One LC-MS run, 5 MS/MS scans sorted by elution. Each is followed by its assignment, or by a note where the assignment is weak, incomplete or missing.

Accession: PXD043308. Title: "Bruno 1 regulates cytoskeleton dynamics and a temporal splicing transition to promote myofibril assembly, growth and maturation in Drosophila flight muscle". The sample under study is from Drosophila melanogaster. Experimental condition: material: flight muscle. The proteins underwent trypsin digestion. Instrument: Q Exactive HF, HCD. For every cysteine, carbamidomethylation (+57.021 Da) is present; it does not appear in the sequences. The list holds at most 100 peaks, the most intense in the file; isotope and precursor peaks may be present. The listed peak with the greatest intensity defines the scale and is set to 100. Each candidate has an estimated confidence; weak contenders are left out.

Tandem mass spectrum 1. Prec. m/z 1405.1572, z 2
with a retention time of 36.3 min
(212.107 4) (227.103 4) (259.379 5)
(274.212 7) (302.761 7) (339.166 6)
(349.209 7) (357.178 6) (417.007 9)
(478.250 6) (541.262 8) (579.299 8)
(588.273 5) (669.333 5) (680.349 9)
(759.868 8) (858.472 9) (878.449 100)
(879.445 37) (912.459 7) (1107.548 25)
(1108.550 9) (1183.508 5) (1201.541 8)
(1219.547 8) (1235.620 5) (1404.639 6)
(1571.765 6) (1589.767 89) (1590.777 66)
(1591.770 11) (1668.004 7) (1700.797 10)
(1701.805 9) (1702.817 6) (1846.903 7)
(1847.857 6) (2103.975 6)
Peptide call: TTTATTQEQEQPEQQTQPTTTETTK with an M+1 precursor, probability 90%
Backbone bonds with an ion: 9 of 24
Protein match: Muscle-specific protein 300 kDa (Msp300, M9MRD1)
Location: 8990-9014
Fragment ions: y3 at 349.209 | y4 at 478.250 | y5 at 579.299 | y6 at 680.349 | y8 at 878.449 | y10 at 1107.548 | y11 at 1235.620 | y14 at 1589.767 | y18 at 2103.975 | b11 at 1219.547 | y14-H2O at 1571.765 | y15-NH3 at 1700.797 | b4-H2O at 357.178 | b11-H2O at 1201.541 | internal-PE at 227.103 | y8 iso1 at 879.445 | y10 iso1 at 1108.550 | y14 iso1 at 1590.777 | y14 iso2 at 1591.770 | y15-NH3 iso1 at 1701.805 | y15-NH3 iso2 at 1702.817

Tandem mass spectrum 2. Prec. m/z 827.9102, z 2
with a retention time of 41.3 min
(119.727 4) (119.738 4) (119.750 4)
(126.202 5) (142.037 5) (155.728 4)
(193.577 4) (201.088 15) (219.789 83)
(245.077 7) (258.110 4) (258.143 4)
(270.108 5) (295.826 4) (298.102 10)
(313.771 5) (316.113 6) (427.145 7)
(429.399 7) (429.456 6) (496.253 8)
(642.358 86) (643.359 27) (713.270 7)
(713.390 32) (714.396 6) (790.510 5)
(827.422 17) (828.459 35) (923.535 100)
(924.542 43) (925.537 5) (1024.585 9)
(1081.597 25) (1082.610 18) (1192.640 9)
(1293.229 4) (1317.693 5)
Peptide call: EDAEQGTPLAPNGQVK with an M+1 precursor, probability 90%
Backbone bonds with an ion: 7 of 15
Protein match: Putative inorganic phosphate cotransporter (MFS14, Q8MRP7)
Location: 482-497
Fragment ions: y6 at 642.358 | y7 at 713.390 | y9 at 923.535 | y10 at 1024.585 | y11 at 1081.597 | b2 at 245.077 | b3 at 316.113 | y12-NH3 at 1192.640 | b3-H2O at 298.102 | b4-H2O at 427.145 | b7-H2O at 713.270 | internal-AE at 201.088 | internal-EQ at 258.110 | internal-PNGQV at 496.253 | y6 iso1 at 643.359 | y7 iso1 at 714.396 | y9 iso1 at 924.542

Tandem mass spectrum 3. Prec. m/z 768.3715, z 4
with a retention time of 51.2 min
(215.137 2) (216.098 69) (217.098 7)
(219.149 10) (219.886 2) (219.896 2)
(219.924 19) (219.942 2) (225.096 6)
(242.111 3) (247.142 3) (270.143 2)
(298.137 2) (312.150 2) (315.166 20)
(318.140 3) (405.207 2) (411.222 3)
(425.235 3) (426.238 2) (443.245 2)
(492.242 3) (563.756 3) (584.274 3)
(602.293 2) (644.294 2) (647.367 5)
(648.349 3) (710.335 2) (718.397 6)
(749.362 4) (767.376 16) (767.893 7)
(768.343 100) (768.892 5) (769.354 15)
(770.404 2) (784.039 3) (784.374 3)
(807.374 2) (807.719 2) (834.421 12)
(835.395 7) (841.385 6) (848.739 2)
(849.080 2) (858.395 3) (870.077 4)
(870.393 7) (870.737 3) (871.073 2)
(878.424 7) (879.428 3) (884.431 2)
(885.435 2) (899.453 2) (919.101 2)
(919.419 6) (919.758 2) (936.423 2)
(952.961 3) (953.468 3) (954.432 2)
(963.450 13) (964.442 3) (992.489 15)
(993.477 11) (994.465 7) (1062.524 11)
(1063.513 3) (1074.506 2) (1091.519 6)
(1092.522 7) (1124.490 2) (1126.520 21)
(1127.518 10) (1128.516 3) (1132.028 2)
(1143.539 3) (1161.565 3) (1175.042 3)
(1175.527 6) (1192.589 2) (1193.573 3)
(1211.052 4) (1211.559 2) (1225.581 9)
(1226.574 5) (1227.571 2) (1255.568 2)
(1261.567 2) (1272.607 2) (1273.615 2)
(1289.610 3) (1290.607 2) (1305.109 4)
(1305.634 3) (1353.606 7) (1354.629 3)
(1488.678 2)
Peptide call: SQVFSTASDNQHTVTIQ[Deamidated]VYEGERPM[Oxidation]TK, probability 35%; else SQVFSTASDN[Deamidated]QHTVTIQVYEGERPM[Oxidation]TK, probability 30%; else SQVFSTASDNQ[Deamidated]HTVTIQVYEGERPM[Oxidation]TK, probability 15%; else SQVFSTASDNQHTVTIQVYEGERPM[Oxidation]TK with an M+1 precursor, probability 10%
Fragment ions under the best match: y4 at 492.242 | y5 at 648.349 | y7 at 834.421 | y8 at 963.450 | y9 at 1126.520 | y9++ at 563.756 | y10 at 1225.581 | y11 at 1354.629 | y18++ at 1074.506 | y19++ at 1132.028 | y20++ at 1175.527 | y20+++ at 784.039 | y21++ at 1211.052 | y21+++ at 807.719 | y22++ at 1261.567 | y22+++ at 841.385 | y23++ at 1305.109 | y23+++ at 870.393 | y24+++ at 919.419 | b2 at 216.098 | b3 at 315.166 | y8-CH4SO at 899.453 | b3-NH3 at 298.137 | internal-TI at 215.137 | internal-VF-CO at 219.149 | internal-VF at 247.142 | internal-VTIQ[Deamidated] at 443.245 | y20+++ iso1 at 784.374 | y24+++ iso1 at 919.758 | y9 iso1 at 1127.518 | y9 iso2 at 1128.516 | y21++ iso1 at 1211.559 | y10 iso1 at 1226.574 | y10 iso2 at 1227.571

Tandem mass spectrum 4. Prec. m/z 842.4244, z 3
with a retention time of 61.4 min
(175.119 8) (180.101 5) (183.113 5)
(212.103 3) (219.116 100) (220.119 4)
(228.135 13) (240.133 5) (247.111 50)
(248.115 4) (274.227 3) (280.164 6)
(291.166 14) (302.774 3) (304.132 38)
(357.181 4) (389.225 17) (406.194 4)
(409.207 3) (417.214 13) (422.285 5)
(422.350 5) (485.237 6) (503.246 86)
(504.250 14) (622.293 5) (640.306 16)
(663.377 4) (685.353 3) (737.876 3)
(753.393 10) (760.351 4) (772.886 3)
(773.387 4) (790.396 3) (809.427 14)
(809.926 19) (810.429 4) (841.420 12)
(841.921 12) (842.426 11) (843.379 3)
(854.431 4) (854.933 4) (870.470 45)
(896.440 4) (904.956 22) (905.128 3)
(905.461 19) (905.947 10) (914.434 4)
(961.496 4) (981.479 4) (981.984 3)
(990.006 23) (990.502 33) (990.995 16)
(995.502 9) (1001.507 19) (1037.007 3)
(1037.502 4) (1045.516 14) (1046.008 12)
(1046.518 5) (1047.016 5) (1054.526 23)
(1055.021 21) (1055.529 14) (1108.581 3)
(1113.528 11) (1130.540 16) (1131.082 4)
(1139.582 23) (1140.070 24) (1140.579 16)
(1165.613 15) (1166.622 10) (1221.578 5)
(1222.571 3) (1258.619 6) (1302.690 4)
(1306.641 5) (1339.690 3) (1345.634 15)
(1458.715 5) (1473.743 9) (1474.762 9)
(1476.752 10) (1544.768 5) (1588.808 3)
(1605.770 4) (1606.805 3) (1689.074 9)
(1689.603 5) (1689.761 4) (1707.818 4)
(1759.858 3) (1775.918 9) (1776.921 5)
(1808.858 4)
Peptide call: M[Oxidation]VGIEGITYAGNHGLEILHPDGSK with an M+1 precursor, probability 99%
Backbone bonds with an ion: 18 of 23
Protein match: BcDNA.GH08860 (Tps1, Q9Y119)
Location: 586-609
Fragment ions: y3 at 291.166 | y4 at 406.194 | y5 at 503.246 | y6 at 640.306 | y7 at 753.393 | y9 at 995.502 | y10 at 1108.581 | y11 at 1165.613 | y12 at 1302.690 | y14 at 1473.743 | y15 at 1544.768 | y15++ at 772.886 | y16 at 1707.818 | y16++ at 854.431 | y17 at 1808.858 | y17++ at 904.956 | y18++ at 961.496 | y19++ at 990.006 | y20++ at 1054.526 | y22++ at 1139.582 | b2 at 247.111 | b3 at 304.132 | b4 at 417.214 | y5-H2O at 485.237 | y6-H2O at 622.293 | y17-NH3++ at 896.440 | y19-NH3++ at 981.479 | y20-H2O++ at 1045.516 | y22-NH3++ at 1131.082 | b2-CH4SO at 183.113 | b3-CH4SO at 240.133 | a2 at 219.116 | a4 at 389.225 | a2 iso1 at 220.119 | b2 iso1 at 248.115 | y5 iso1 at 504.250 | y15++ iso1 at 773.387 | y16++ iso1 at 854.933 | y17++ iso1 at 905.461 | y19-NH3++ iso1 at 981.984 | y19++ iso1 at 990.502 | y19++ iso2 at 990.995 | y20++ iso1 at 1055.021 | y20++ iso2 at 1055.529 | y11 iso1 at 1166.622

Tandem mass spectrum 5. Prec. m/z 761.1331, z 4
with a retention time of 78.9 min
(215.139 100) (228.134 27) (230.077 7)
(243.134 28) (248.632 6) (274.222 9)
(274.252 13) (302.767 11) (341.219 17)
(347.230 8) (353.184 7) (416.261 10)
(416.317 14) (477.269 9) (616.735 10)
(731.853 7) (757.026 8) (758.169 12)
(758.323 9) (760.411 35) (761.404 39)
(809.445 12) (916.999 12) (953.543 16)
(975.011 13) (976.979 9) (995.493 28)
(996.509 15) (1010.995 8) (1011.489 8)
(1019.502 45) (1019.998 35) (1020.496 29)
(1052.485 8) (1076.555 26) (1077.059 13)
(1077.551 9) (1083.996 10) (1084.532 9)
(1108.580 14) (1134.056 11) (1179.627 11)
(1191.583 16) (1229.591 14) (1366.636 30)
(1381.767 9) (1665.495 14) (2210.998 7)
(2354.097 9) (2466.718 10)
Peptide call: TIINSMNDGFDSQHVESVLHNLELSLK with an M+1 precursor, probability 75%; else TIINSMN[Deamidated]DGFDSQHVESVLHNLELSLK, probability 10%
Protein match: Presequence protease, mitochondrial (CG3107, Q9V9E3)
Location: 436-462
Fragment ions under the best match: y3 at 347.230 | y8 at 953.543 | y8++ at 477.269 | y12 at 1381.767 | y14++ at 809.445 | y16++ at 916.999 | y19++ at 1076.555 | y20++ at 1134.056 | b2 at 215.139 | internal-IIN at 341.219 | y19++ iso1 at 1077.059